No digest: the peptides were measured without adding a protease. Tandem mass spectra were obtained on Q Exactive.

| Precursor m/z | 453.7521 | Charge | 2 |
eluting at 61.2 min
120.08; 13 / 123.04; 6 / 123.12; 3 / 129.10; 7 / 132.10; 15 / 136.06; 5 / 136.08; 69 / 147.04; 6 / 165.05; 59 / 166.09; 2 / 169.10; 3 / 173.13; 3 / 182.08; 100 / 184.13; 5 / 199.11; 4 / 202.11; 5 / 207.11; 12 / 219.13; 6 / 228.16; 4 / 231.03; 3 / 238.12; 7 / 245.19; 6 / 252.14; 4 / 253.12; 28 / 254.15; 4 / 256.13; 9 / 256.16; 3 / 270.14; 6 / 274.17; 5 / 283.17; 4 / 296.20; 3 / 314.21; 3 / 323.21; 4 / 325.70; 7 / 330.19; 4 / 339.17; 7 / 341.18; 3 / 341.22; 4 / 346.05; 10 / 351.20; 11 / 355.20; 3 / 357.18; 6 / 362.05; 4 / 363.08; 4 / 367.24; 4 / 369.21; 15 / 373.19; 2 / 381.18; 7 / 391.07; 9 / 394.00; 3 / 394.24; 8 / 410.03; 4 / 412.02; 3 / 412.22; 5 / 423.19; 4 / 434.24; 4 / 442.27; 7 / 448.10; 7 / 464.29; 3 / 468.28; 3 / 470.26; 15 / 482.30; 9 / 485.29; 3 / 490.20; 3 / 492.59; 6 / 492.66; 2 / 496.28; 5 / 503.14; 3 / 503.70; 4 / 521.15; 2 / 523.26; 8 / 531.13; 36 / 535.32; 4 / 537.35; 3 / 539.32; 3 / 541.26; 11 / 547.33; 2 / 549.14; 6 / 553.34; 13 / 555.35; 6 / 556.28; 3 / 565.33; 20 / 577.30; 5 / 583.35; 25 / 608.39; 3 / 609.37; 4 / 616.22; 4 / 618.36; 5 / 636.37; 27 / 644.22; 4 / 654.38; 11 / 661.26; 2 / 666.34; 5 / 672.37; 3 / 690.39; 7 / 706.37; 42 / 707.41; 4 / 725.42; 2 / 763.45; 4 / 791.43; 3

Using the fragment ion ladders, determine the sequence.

Neutral mass 905.490 Da (precursor m/z 453.7521, 2+).

For the b series, read from the N-terminus and start from a proton (1.007):
b2 199.11: +198.10 = a gap that could be P + T
b3 270.14: +71.03 = A
b4 357.18: +87.04 = S
b5 470.26: +113.08 = L/I
b6 583.35: +113.09 = L/I
b7 654.38: +71.03 = A
b8 725.42: +71.04 = A
The whole peptide (MH+ - H2O) lies 163.07 above the last b ion, matching Y

Reading, N- to C-terminus: [gap 198.10]ASLLAAY (unresolved stretches are given as masses). I and L are not distinguished.

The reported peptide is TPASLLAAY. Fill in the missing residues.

- TP: calculated 198.100, observed 198.10
The peptide's calculated mass is 905.486 Da.

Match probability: 99%
Fragment matches: 182.08 = y1; 253.12 = y2; 199.11 = b2; 270.14 = b3; 357.18 = b4; 470.26 = b5; 583.35 = b6; 654.38 = b7; 725.42 = b8; 690.39 = y7-H2O; 252.14 = b3-H2O; 339.17 = b4-H2O; 565.33 = b6-H2O; 636.37 = b7-H2O; 707.41 = b8-H2O; 442.27 = a5; 555.35 = a6; 238.12 = int(PAS-H2O); 256.13 = int(PAS); 296.20 = int(SLL-H2O); 314.21 = int(SLL); 369.21 = int(PASL); 482.30 = int(PASLL); 553.34 = int(PASLLA); 136.08 = Imm-Y